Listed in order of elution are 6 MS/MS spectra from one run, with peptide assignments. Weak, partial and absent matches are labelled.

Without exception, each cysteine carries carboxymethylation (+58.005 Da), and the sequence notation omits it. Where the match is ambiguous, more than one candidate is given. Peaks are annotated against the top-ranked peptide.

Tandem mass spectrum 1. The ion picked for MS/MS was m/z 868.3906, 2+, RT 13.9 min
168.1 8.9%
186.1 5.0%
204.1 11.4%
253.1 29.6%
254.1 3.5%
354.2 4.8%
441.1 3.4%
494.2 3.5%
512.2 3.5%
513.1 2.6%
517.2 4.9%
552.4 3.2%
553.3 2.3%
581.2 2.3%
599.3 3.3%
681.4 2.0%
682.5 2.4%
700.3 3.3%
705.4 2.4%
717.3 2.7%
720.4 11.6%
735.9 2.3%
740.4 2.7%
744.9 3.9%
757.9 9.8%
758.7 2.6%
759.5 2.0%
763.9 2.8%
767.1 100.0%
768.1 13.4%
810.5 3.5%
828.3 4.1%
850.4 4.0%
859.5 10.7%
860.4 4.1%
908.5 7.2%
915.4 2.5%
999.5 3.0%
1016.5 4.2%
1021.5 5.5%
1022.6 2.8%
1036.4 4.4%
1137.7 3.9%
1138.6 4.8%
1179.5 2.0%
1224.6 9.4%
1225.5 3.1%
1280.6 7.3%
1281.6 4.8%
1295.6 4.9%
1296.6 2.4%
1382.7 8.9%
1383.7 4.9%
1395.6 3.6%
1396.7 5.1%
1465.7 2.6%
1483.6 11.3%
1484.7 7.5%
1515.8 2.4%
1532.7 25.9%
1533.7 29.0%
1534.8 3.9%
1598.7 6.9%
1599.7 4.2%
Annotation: 552.4 [y3 +S[HexNAc]SR] | 720.4 [y5 +PA] | 908.5 [y7 +ST] | 1137.7 [y9 +TQ] | 1224.6 [y10 +S] | 1295.6 [y11 +A] | 1382.7 [y12 +S] | 1483.6 [y13 +T] | 1598.7 [y14 +D] | 253.1 [b2 +HD] | 354.2 [b3 +T] | 441.1 [b4 +S] | 512.2 [b5 +A] | 599.3 [b6 +S] | 700.3 [b7 +T] | 828.3 [b8 +Q] | 915.4 [b9 +S] | 1016.5 [b10 +T] | 1465.7 [y13-H2O] | 494.2 [b5-H2O] | 581.2 [b6-H2O] | 810.5 [b8-H2O] | 999.5 [b10-NH3] | 1533.7 [a14] | 859.5 [precursor-H2O^2+] | 1225.5 [y10 M+1] | 1296.6 [y11 M+1] | 1383.7 [y12 M+1] | 1484.7 [y13 M+1] | 1599.7 [y14 M+1]
Possible sequences:
1. HDTSASTQSTPAS[HexNAc]SR (tentative, 45%)
2. HDTSASTQSTPASS[HexNAc]R (tentative, 45%)
The peaks do not settle the modification site.

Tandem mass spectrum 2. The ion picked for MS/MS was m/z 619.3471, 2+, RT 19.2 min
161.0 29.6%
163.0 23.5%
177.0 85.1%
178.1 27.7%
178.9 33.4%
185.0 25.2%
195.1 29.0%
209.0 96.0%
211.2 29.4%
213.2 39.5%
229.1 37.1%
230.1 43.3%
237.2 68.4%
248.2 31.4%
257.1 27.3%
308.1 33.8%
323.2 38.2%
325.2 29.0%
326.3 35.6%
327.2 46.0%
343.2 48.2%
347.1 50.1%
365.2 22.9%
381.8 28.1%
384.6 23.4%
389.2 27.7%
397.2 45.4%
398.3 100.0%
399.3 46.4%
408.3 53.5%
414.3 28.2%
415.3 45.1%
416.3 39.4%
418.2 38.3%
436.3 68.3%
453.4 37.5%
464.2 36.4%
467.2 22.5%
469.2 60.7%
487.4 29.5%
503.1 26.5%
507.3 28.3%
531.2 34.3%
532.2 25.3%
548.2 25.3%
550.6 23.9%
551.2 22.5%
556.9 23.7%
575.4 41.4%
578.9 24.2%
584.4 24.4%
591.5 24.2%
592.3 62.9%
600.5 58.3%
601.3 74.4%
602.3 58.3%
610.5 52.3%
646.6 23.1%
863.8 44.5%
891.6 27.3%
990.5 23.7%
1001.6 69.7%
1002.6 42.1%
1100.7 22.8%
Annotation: 248.2 [y2 +TK] | 575.4 [y5 +VEV] | 646.6 [y6 +A] | 1001.6 [y9 +QNI] | 1100.7 [y10 +V] | 551.2 [y10^2+] | 237.2 [b2 +HV] | 365.2 [b3 +Q] | 592.3 [b5 +NI] | 381.8 [b7^2+ +AV] | 891.6 [b8 +E] | 990.5 [b9 +V] | 209.0 [a2] | 347.1 [y3 or b3-H2O] | 610.5 [precursor-H2O^2+] | 1002.6 [y9 M+1]
Possible sequences:
1. HVQNIAVEVTK (firm, 99%)
Precursor error: -2.4 ppm
Bond coverage: 8 of 10
Residues whose order the peaks leave open: N4-I5, T10-K11

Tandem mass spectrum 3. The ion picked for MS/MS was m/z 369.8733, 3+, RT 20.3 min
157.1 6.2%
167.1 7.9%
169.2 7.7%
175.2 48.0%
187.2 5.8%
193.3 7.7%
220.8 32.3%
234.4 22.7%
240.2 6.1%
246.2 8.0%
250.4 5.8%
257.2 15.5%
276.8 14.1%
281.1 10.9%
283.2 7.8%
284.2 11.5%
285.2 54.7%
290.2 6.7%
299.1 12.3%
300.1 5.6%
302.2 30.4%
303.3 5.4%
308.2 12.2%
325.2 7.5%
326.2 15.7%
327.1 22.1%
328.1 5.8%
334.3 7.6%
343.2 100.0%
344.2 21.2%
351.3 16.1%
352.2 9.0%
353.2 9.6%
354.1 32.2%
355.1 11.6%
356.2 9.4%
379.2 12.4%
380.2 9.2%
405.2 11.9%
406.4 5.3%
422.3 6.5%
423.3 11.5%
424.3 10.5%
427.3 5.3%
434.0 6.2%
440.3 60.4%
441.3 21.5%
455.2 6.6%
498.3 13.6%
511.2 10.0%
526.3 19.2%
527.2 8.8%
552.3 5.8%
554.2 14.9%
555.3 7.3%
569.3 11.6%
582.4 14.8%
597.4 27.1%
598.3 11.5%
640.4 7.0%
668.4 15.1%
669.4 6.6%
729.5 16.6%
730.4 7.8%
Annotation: 175.2 [y1 +R] | 246.2 [y2 +A] | 343.2 [y3 +P] | 440.3 [y4 +P] | 220.8 [y4^2+] | 511.2 [y5 +A] | 582.4 [y6 +A] | 729.5 [y7 +F] | 434.0 [y8^2+ +H] | 379.2 [b4] | 526.3 [b5 +F] | 597.4 [b6 +A] | 668.4 [b7 +A] | 325.2 [y3-H2O] | 422.3 [y4-H2O] | 351.3 [a4] | 441.3 [y4 M+1] | 527.2 [b5 M+1] | 598.3 [b6 M+1] | 669.4 [b7 M+1] | 730.4 [y7 M+1]
Possible sequences:
1. AGIHFAAPPAR (firm, 99%)
Precursor error: -0.4 ppm
Bond coverage: 8 of 10
Residues whose order the peaks leave open: A1-I3

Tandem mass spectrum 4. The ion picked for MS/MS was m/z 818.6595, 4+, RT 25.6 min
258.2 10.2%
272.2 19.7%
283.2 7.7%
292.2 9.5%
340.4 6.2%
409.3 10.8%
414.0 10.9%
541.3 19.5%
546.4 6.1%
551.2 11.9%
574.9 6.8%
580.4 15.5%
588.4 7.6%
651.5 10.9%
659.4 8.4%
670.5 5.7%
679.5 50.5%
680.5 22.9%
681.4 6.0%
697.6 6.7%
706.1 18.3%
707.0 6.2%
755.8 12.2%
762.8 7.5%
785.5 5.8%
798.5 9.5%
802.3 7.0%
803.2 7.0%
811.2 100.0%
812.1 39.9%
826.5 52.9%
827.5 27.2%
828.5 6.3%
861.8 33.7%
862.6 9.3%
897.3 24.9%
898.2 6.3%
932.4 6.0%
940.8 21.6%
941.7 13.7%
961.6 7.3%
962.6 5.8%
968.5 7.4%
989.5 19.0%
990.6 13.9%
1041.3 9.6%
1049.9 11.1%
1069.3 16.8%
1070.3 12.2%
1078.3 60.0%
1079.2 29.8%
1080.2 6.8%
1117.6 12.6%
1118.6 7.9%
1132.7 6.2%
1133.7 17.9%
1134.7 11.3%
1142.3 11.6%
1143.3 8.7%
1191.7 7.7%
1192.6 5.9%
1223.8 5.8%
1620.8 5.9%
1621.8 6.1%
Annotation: 272.2 [y2 +PR] | 409.3 [y3 +H] | 546.4 [y4 +H] | 659.4 [y5 +I] | 968.5 [y8 +GHD] | 670.5 [y12^2+] | 706.1 [y13^2+ +A] | 1620.8 [y15 +PI] | 811.2 [y15^2+] | 861.8 [y16^2+ +T] | 574.9 [y16^3+] | 897.3 [y17^2+ +A] | 1049.9 [y19^2+ +W[Dioxidation]S] | 1078.3 [y20^2+ +G] | 1142.3 [y21^2+ +Q] | 1223.8 [y22^2+ +Y] | 258.2 [b2 +RT] | 580.4 [b6] | 679.5 [b7 +V] | 340.4 [b7^2+] | 414.0 [b8^2+ +F] | 989.5 [b9 +Y] | 1117.6 [b10 +Q] | 1069.3 [y20-H2O^2+] | 651.5 [a7] | 798.5 [a8] | 961.6 [a9] | 541.3 [y15^3+ or y9^2+] | 826.5 [b8 or b15^2+] | 940.8 [y18^2+ or y26^3+] | 680.5 [b7 M+1] | 990.6 [b9 M+1] | 1118.6 [b10 M+1] | 1621.8 [y15 M+1]
Possible sequences:
1. RTPPAGVFYQGW[Dioxidation]SATPIANGSLGHDIHHPR (good, 85%)
Precursor error: +0.5 ppm
Bond coverage: 17 of 29
Residues whose order the peaks leave open: R1-T2, P3-G6, W12-S13, P16-I17, N19-L22, G23-D25, P29-R30

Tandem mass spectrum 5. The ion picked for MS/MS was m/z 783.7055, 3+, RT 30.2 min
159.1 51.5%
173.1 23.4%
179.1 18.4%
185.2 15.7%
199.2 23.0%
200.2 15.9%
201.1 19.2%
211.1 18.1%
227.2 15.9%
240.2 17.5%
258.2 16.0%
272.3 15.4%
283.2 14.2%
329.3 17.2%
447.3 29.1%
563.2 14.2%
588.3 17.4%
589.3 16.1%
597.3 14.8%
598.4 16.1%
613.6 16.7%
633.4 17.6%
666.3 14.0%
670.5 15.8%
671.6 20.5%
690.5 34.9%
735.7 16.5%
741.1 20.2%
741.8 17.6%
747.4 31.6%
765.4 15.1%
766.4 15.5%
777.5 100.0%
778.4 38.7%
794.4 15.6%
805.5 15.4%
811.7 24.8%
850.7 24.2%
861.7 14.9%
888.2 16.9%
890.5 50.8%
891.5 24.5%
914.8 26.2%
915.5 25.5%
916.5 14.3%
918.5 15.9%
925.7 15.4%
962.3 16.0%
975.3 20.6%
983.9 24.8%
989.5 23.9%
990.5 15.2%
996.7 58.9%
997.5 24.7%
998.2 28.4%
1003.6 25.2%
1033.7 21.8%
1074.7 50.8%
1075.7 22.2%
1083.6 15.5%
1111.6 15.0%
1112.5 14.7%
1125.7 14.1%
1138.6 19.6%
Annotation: 588.3 [y5] | 918.5 [y9] | 989.5 [y10 +A] | 613.6 [y12^2+ +HV] | 794.4 [y15^2+ +SLC] | 850.7 [y16^2+ +L] | 914.8 [y17^2+ +E] | 996.7 [y18^2+ +Y] | 1074.7 [y20^2+ +GV] | 201.1 [b2 +VT] | 258.2 [b3 +G] | 173.1 [a2] | 777.5 [precursor-H2O^3+] | 990.5 [y10 M+1]
Possible sequences:
1. VTGVYELSLCHVADAGSPGMQR as its M+1 isotope (firm, 98%)
Bond coverage: 10 of 21
Residues whose order the peaks leave open: V1-T2, S8-C10, H11-V12, D14-S17, P18-R22

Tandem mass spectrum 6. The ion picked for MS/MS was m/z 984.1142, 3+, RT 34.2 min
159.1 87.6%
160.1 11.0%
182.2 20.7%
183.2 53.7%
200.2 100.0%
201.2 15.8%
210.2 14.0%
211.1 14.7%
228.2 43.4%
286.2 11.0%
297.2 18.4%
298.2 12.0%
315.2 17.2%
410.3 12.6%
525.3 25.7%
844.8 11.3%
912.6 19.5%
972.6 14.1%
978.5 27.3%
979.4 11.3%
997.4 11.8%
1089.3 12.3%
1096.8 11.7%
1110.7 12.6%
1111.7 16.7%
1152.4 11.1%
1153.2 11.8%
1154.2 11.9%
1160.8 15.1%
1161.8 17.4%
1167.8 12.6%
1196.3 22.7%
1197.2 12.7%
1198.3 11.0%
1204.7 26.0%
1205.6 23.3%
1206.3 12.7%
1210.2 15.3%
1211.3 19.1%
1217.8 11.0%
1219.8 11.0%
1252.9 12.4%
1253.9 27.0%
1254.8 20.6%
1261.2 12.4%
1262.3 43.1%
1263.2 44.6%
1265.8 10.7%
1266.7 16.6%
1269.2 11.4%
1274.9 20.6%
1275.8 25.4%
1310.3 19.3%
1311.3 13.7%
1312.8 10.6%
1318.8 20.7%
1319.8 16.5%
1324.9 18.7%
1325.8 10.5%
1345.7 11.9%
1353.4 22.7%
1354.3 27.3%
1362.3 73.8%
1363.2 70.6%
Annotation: 1262.3 [y22^2+] | 997.4 [b9] | 183.2 [b2-H2O] | 159.1 [immonium W]
Possible sequences:
1. LSPEWGPTEAPEFPGEAVSEDEYRTR as its M+1 isotope (speculative, 35%)

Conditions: Peptides were generated by digestion with trypsin. The spectra come from Orbitrap Fusion Lumos, and fragmentation was by HCD. Fragments were measured at unit resolution, so match them within 0.5 m/z.